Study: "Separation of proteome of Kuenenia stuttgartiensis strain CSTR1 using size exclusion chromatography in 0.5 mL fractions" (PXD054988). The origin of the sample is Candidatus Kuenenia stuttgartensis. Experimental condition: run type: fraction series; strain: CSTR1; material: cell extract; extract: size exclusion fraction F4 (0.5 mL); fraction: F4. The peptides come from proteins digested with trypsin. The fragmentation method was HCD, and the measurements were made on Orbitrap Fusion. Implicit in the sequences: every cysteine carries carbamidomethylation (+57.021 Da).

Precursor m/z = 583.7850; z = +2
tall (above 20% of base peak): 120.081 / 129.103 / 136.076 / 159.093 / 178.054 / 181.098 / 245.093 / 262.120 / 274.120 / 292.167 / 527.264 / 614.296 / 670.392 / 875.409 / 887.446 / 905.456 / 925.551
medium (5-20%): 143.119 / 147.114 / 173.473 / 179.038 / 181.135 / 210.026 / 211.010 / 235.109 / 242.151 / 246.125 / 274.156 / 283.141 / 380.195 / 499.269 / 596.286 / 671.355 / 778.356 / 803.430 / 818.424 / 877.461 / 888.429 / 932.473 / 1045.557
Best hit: KYPPGQFSWG (99%)
PTMs: none
Calculated mass: 1165.5556 Da
Error: -0.2 ppm
Share of listed intensity explained: 56%
Bond coverage: 5 of 9
Precursor neutral mass: 1165.555 Da
Peptide ends: one end was not made by the enzyme
Assignments: 120.081 -> immonium F, 136.076 -> immonium Y, 159.093 -> immonium W, 235.109 -> internal FS, 246.125 -> internal SW-28, 262.120 -> y2, 274.120 -> internal SW, 274.156 -> b2-18, 283.141 -> internal PGQ, 292.167 -> b2, 380.195 -> internal PPGQ, 527.264 -> internal PPGQF, 614.296 -> internal PPGQFS, 671.355 -> b6, 778.356 -> y7, 818.424 -> b7, 875.409 -> y8, 877.461 -> a8, 887.446 -> b8-18, 888.429 -> b8-17, 905.456 -> b8